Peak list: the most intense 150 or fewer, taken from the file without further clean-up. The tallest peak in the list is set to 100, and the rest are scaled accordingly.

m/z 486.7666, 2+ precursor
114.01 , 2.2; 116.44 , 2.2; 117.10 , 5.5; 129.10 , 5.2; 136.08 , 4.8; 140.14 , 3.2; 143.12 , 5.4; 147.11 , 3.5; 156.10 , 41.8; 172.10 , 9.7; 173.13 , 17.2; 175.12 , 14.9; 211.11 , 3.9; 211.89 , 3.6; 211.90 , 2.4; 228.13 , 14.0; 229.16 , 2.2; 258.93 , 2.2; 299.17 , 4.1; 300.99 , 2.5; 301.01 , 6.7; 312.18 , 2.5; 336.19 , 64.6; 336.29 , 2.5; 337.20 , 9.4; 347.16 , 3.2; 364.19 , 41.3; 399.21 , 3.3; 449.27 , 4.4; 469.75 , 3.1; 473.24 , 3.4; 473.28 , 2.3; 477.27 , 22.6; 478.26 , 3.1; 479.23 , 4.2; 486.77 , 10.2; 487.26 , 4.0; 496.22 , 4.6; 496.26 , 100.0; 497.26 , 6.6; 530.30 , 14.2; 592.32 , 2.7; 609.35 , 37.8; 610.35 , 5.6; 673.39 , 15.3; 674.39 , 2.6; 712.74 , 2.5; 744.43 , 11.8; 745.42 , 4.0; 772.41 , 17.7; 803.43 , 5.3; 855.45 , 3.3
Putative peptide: K[Lactyl]YIPSHR
Confidence in the match: high, 90%
Mods: lactylation on K1 | Chemical formula: C44H69N13O12 | Theoretical neutral mass: 971.5189 Da | Precursor error: -0.2 ppm | Bond coverage: 6 of 6 | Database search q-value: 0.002 | Peptide ends: one end was not made by the enzyme | Order not shown by the fragments: none
Peak labels:
136.08 Imm-Y
173.13 a1
175.12 y1
312.18 y2
336.19 a2
337.20 a2 isotope
347.16 b2-NH3
364.19 b2
399.21 y3
449.27 a3
477.27 b3
478.26 precursor-NH3^2
479.23 y4-NH3
486.77 precursor^2
496.26 y4
497.26 y4 isotope
592.32 y5-NH3
609.35 y5
610.35 y5 isotope
772.41 y6

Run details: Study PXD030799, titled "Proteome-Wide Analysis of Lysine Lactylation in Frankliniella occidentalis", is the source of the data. The sample is from Frankliniella sp. BIOUG14947-G11. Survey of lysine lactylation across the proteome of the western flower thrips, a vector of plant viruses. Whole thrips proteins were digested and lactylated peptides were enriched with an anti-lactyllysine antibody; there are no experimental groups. The sample: material: whole insect; extract: anti-lactyllysine immunoaffinity enrichment. Peptides were produced with trypsin as the protease. Instrument: Q Exactive HF; fragmentation: HCD.